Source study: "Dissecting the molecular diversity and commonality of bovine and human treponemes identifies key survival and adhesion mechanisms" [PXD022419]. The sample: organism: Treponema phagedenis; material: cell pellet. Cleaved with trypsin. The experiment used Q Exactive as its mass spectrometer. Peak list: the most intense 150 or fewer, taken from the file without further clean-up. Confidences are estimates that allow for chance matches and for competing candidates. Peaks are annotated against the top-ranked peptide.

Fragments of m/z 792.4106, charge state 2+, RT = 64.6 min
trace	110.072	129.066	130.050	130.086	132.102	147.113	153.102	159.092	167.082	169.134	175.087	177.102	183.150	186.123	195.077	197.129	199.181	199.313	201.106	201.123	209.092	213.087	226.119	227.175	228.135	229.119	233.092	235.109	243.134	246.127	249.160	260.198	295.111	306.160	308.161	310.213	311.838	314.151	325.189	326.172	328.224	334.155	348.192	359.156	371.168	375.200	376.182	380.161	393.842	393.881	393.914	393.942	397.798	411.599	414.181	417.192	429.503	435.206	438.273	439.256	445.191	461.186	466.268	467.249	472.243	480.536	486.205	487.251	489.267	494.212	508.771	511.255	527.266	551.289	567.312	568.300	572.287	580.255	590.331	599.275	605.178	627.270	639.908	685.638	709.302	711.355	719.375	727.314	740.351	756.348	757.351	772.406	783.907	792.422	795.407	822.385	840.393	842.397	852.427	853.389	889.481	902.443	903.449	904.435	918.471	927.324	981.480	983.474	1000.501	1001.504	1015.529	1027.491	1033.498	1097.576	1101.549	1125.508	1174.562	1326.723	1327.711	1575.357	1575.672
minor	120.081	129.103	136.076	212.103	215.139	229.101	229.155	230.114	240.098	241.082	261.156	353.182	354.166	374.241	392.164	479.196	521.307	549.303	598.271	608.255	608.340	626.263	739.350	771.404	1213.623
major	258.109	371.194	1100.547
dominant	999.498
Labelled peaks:
ion	m/z
y(1)	147.11
y(2)	261.16
y(3)	374.24
y(4)	521.31
y(5)	608.34
y(6)	771.40
y(7)	902.44
y(8)	999.50
y(9)	1100.55
y(10)	1213.62
y(11)	1326.72
b(2)	258.11
b(3)	371.19
y(1)-H2O	129.10
y(1)-NH3	130.09
y(5)-H2O	590.33
y(8)-H2O	981.48
y(12)-H2O 2+	719.38
b(2)-H2O	240.10
b(2)-NH3	241.08
b(3)-H2O	353.18
b(3)-NH3	354.17
b(4)-H2O	466.27
b(4)-NH3	467.25
b(5)-H2O	567.31
b(5)-NH3	568.30
b(7)-H2O	795.41
a(2)	230.11
int(LT-H2O)	197.13
int(IL-CO)	199.18
int(PM-CO)	201.11
int(LT)	215.14
int(IL)	227.18
int(IN)	228.14
int(PM)	229.10
int(SF)	235.11
int(EI)	243.13
int(MY)	295.11
int(ILT-H2O)	310.21
int(ILT)	328.22
int(SFI)	348.19
int(FIN)	375.20
int(PMY)	392.16
int(PMYS)	479.20
int(YSFI)	511.26
int(PMYSF)	626.26
int(PMYSFI)	739.35
immonium F	120.08
immonium Y	136.08
int(PMYSF) iso1	627.27
int(PMYSFI) iso1	740.35
y(6) iso1	772.41
y(7) iso1	903.45
y(8) iso1	1000.50
y(8) iso2	1001.50
y(9) iso1	1101.55
Possible peptides: {"QEILTPMYSFINK": 0.99}
Formula: C73H114N16O21S
Precursor error: +0.1 ppm
Intensity explained: 65%
Cleavages seen: 11 of 12
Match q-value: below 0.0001
Protein: Uncharacterized protein (FUT82_07425, A0A0B7GVD1)
Residues: 152-164
Observed mass: 1582.807 Da
Residues the ladder does not order: Q1-E2